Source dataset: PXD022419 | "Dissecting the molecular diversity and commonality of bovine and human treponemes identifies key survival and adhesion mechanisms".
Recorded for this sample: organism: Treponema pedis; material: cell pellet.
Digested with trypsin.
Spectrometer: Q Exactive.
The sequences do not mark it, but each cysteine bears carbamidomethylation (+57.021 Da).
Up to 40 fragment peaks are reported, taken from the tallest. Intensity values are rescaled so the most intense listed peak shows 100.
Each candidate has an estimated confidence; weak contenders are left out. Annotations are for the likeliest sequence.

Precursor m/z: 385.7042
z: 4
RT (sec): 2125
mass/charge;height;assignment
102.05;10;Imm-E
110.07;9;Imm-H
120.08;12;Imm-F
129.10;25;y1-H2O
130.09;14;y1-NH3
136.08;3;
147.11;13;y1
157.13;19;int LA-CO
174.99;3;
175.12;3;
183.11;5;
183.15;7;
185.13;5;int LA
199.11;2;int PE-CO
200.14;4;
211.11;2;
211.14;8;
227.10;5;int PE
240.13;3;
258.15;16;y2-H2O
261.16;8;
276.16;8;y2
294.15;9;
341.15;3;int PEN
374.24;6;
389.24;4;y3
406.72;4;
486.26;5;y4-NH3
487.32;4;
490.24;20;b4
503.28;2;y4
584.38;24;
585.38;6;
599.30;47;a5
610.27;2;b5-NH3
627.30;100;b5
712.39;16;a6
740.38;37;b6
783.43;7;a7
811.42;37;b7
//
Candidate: FRADHLAPENLEK (confidence 99%)
Modified residues: none
Molecular formula: C68H106N20O21
Bond coverage: 8 of 12
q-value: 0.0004
Protein match: Glycine--tRNA ligase (glyS, S5ZYR0)
Residues: 100-112
Precursor neutral mass: 1538.788 Da